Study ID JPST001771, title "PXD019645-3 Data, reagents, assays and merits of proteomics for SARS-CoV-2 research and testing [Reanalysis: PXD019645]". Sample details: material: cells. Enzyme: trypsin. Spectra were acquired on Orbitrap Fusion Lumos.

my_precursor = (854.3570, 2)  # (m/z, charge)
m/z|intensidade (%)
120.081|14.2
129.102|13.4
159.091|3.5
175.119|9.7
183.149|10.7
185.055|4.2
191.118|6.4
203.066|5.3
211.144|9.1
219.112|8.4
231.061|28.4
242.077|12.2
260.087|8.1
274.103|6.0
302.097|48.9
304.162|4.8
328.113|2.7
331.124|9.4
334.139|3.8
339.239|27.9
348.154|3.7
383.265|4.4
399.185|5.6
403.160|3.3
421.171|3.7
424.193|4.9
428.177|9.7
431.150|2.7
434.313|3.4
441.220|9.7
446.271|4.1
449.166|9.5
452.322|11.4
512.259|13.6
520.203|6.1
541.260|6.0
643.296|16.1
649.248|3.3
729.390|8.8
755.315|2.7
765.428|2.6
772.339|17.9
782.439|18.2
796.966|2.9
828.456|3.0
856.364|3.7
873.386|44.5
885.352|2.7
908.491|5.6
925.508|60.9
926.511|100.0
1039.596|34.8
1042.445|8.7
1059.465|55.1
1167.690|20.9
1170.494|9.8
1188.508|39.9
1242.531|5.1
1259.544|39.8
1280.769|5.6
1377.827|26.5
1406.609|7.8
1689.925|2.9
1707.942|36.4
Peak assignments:
m/z 1059.465: y8+
m/z 302.097: b3+
m/z 873.386: y7+
m/z 1188.508: y9+
m/z 1259.544: y10+
m/z 231.061: b2+
m/z 772.339: y6+
m/z 643.296: y5+
m/z 120.081: Imm-F
m/z 512.259: y4+
m/z 1170.494: y9-H2O+
m/z 175.119: y1+
m/z 441.220: y3+
m/z 449.166: b4+
m/z 1042.445: y8-NH3+
m/z 219.112: internal-AF
m/z 1406.609: y11+
m/z 191.118: internal-AF-CO
m/z 520.203: b5+
m/z 274.103: a3+
m/z 203.066: a2+
m/z 424.193: y3-NH3+
m/z 304.162: y2+
m/z 334.139: internal-DAF
m/z 348.154: internal-FAE
m/z 421.171: a4+
m/z 856.364: y7-NH3+
m/z 159.091: Imm-W
m/z 649.248: b6+
m/z 755.315: y6-NH3+
Best candidate: DDAFAEWTEMAHER
Confidence: confident
Modifications: none
Chemical formula: C73H102N20O26S
Calculated mass: 1706.6995 Da
Explained intensity: 48%
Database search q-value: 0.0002